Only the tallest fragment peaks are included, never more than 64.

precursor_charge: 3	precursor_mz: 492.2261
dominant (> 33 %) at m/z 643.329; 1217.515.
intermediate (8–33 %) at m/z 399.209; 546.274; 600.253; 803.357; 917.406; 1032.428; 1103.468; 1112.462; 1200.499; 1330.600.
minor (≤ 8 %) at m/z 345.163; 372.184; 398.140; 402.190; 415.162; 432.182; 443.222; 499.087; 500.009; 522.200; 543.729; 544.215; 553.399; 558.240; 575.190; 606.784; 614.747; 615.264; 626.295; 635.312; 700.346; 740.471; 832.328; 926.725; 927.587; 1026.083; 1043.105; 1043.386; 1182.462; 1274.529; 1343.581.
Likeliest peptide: [+57.0215]-SINADNC[+57.0215]PFSHR
Confidence: 80%
Measured neutral mass: 1473.656 Da
Marked peaks: 372.184 -> b3, 399.209 -> y3, 402.190 -> y6++, 443.222 -> b4, 543.729 -> y9-NH3++, 546.274 -> y4, 600.253 -> y10-H2O++, 626.295 -> y5-NH3, 643.329 -> y5, 803.357 -> y6, 832.328 -> b7, 917.406 -> y7, 1032.428 -> y8, 1103.468 -> y9, 1200.499 -> y10-NH3, 1217.515 -> y10, 1330.600 -> y11

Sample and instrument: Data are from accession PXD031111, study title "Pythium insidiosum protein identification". The material is from Pythium sp. PV So7. The study profiles the secreted/extracellular proteome (secretome) of the human and animal pathogenic oomycete Pythium insidiosum, strain Pi-S, a clinical isolate. Cell-free culture filtrates from cultures grown at ambient (25 °C) and body (37 °C) temperature were analysed in duplicate to find temperature-responsive secreted proteins. Sample details: strain: Pi-S; material: cell-free culture filtrate; medium: Sabouraud dextrose broth; time: 7 days; treatment: 37 °C (body temperature). The proteins had been digested by trypsin. For these measurements the instrument was Bruker Daltonics micrOTOF series.